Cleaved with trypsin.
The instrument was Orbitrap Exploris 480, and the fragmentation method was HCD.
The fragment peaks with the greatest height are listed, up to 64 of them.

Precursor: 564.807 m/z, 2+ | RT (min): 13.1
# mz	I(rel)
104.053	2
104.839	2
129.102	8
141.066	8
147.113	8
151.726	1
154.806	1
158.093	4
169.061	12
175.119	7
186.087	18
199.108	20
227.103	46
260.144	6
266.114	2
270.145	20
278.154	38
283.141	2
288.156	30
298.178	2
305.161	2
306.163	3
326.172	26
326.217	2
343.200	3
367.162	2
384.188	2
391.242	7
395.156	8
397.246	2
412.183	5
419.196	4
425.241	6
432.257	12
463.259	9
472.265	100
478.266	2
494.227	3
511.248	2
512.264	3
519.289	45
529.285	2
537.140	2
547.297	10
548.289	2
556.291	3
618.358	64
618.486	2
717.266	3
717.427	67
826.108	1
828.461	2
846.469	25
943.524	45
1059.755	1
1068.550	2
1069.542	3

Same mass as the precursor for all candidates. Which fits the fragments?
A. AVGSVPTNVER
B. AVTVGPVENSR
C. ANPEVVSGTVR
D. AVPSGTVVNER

ANPEVVSGTVR, candidate C. Matched fragment ions of the b and y series: 2 for A, 2 for B, 13 for C and 2 for D.

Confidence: 0.99
Fragment assignments: 472.265 (y9^2); 717.427 (y7); 618.358 (y6); 227.103 (PE internal); 943.524 (y9); 519.289 (y5); 326.172 (PEV internal); 846.469 (y8); 199.108 (PE-28 internal); 186.087 (b2); 432.257 (y4); 169.061 (b2-17); 463.259 (y9-18^2); 395.156 (b4-17); 175.119 (y1); 425.241 (PEVV internal); 412.183 (b4); 158.093 (a2); 494.227 (b5-17); 343.200 (VVSG internal); 556.291 (parent-17^2); 511.248 (b5); 384.188 (a4); 266.114 (b3-17); 828.461 (y8-18); 283.141 (b3); 529.285 (y10^2)